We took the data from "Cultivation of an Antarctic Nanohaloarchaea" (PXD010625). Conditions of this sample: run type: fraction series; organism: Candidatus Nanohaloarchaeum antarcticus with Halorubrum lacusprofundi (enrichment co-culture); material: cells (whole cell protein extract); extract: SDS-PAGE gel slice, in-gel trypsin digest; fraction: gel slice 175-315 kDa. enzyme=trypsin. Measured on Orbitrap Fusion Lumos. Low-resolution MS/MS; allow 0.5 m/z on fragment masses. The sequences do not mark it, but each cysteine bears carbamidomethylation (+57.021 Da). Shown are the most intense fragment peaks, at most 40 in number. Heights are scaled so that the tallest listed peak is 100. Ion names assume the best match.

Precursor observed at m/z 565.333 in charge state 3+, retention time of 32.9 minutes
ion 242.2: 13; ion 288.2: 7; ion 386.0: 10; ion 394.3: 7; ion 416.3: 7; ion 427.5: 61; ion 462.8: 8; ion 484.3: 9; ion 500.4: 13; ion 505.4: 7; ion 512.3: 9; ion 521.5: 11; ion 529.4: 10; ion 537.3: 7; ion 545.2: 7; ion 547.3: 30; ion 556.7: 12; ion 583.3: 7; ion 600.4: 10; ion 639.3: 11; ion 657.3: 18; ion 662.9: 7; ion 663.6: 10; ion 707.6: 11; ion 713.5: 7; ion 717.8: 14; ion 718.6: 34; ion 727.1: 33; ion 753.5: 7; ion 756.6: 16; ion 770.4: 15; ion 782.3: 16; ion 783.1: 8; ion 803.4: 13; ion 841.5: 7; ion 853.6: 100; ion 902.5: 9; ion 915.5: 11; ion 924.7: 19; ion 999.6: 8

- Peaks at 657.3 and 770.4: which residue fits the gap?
  The gap is 113.1, which matches leucine or isoleucine (L/I), residue mass 113.1.

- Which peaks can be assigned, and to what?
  {"y8+": 853.6, "y8++": 427.5, "y14++": 727.1, "b11++": 547.3, "y9+": 924.7, "b6+": 657.3, "y7+": 756.6, "b7+": 770.4, "b2+": 242.2, "b6-H2O+": 639.3, "y5+": 600.4, "y9++": 462.8, "y13++": 662.9, "b7-NH3+": 753.5, "b8+": 841.5}

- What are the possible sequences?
  - IQQGDDLAPGVLKIVK | 99%

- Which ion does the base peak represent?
  The ion y8+ accounts for m/z 853.6: the last 8 residues (PGVLKIVK), charge 1+.

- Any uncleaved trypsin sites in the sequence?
  1, on the C-terminal side of K13.

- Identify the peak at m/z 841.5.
  The annotation at m/z 841.5 is b8+, which stands for the first 8 residues (IQQGDDLA), charge 1+.